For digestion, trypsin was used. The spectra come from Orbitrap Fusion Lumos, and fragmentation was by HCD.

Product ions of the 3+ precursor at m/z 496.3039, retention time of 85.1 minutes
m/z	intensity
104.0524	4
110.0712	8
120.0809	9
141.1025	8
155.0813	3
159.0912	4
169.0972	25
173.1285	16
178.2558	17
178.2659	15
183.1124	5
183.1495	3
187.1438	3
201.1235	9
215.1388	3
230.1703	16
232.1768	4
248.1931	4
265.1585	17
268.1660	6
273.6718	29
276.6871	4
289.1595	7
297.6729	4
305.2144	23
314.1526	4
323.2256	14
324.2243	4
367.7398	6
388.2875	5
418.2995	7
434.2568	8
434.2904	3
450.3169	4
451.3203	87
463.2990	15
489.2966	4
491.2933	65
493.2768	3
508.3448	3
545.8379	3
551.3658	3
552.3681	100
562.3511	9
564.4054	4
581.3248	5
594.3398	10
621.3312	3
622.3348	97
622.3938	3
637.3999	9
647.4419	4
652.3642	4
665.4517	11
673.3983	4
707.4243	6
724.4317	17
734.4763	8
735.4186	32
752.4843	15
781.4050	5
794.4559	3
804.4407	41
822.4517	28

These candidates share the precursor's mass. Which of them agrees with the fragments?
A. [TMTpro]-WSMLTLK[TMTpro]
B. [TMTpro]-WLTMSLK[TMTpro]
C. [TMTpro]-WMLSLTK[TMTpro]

Select C ([TMTpro]-WMLSLTK[TMTpro]).

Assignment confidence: 99%
Explained peaks: y(2) 552.3681, b(2) 622.3348, y(1) 451.3203, b(1) 491.2933, b(4)-H2O 804.4407, b(3) 735.4186, b(4) 822.4517, cleaved tag 305.2144, internal LS-CO 173.1285, a(1) 463.2990, y(4) 752.4843, y(3) 665.4517, a(2) 594.3398, internal LS 201.1235, y(4)-H2O 734.4763, a(3) 707.4243, y(4)-H2O^2 367.7398, internal LS-H2O 183.1124, imm. M 104.0524, y(3)-H2O 647.4419, y(3)-H2O^2 324.2243, y(2)^2 276.6871, imm. W 159.0912, internal LT-CO 187.1438, a(4) 794.4559, internal LT 215.1388, y(1)-NH3 434.2904